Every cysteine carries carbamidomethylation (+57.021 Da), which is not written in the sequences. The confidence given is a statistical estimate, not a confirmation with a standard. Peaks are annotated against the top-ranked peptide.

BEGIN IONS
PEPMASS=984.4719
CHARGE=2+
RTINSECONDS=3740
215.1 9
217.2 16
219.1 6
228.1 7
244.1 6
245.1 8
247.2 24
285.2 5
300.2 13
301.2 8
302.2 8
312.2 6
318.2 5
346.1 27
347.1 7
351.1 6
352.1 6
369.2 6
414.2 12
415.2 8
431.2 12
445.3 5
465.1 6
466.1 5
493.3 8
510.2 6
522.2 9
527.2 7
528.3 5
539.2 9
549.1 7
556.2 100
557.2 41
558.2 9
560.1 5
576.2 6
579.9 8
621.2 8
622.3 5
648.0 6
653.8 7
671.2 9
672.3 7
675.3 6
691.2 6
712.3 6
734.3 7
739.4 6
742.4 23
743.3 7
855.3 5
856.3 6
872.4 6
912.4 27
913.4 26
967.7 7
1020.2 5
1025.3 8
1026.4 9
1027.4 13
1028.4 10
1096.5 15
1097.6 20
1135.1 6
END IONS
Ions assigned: 219.1 -> a2 | 312.2 -> y2 | 318.2 -> a3 | 346.1 -> b3 | 465.1 -> a4 | 493.3 -> b4 | 539.2 -> y4-NH3 | 556.2 -> y4 | 557.2 -> y4 iso1 | 671.2 -> y5 | 691.2 -> b6-H2O | 742.4 -> y6 | 743.3 -> y6 iso1 | 855.3 -> y7 | 872.4 -> b7 | 912.4 -> y8 | 1096.5 -> y10
Peptide call: MDVFSEYLAGIADPFHR, 0.99
Mods: none
Elemental formula: C90H130N22O26S
Error: +2.3 ppm
Intensity explained: 43%
Bond coverage: 9 of 16
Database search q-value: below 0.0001
Source protein: Intracellular iron chaperone frataxin (fra, Q797E6)
Protein positions: 1-17

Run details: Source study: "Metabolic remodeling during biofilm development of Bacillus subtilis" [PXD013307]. Species sampled: Bacillus subtilis subsp. subtilis NCIB 3610 = ATCC 6051 = DSM 10. Sample conditions: strain: NCIB 3610; material: pellicle biofilm cells; time: 28 h. Digest: trypsin. The fragments were produced by HCD. Fragments were measured at unit resolution, so match them within 0.5 m/z.